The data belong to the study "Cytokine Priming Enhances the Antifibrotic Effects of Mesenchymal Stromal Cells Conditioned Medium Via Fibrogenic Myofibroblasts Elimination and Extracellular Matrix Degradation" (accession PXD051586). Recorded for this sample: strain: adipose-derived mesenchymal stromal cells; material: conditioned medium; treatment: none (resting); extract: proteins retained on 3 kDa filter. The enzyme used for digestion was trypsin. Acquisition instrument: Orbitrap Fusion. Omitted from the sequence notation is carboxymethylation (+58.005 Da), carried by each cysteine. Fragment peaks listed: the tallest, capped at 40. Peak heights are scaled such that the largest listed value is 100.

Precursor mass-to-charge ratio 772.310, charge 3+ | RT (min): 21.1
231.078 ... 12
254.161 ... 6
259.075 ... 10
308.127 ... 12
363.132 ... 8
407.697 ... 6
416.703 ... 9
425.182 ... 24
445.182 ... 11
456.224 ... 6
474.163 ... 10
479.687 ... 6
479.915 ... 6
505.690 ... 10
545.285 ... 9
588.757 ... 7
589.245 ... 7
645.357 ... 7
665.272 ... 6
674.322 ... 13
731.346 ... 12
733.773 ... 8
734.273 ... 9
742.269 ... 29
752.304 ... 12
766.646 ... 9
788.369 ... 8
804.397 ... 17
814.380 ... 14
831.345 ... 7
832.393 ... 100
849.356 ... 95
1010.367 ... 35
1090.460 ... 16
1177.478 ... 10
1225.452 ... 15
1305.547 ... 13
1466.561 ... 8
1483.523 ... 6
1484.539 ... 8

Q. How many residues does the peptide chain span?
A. 19 amino acid residues.

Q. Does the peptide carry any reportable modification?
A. Nope.

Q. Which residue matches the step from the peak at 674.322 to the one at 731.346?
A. The match is glycine (G): gap 57.024, residue mass 57.021.

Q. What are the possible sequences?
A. RPYQEGTPCSQCPSGYHCK
Probability correct: 99%

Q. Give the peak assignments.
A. 231.078: internal PC-28; 254.161: b2; 259.075: internal PC; 308.127: y2; 407.697: b7-18^2+; 416.703: b7^2+; 425.182: y7^2+; 445.182: y3; 456.224: b8-18^2+; 474.163: internal PCSQ; 505.690: y8^2+; 545.285: b4; 589.245: b10^2+; 665.272: y5; 674.322: b5; 731.346: b6; 733.773: b12^2+; 734.273: b12^2+ isotope; 742.269: y12^2+; 752.304: y6; 766.646: precursor-17^3+; 804.397: a7; 814.380: b7-18; 831.345: y7-18; 832.393: b7; 849.356: y7; 1010.367: y8; 1090.460: b9; 1177.478: b10; 1225.452: y10; 1305.547: b11; 1466.561: b12; 1483.523: y12; 1484.539: y12 isotope

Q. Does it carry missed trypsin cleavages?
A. None present.

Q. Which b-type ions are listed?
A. b2, b4, b5, b6, b7, b9, b10, b11 and b12.

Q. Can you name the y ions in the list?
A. y2, y3, y5, y6, y7, y8, y10 and y12.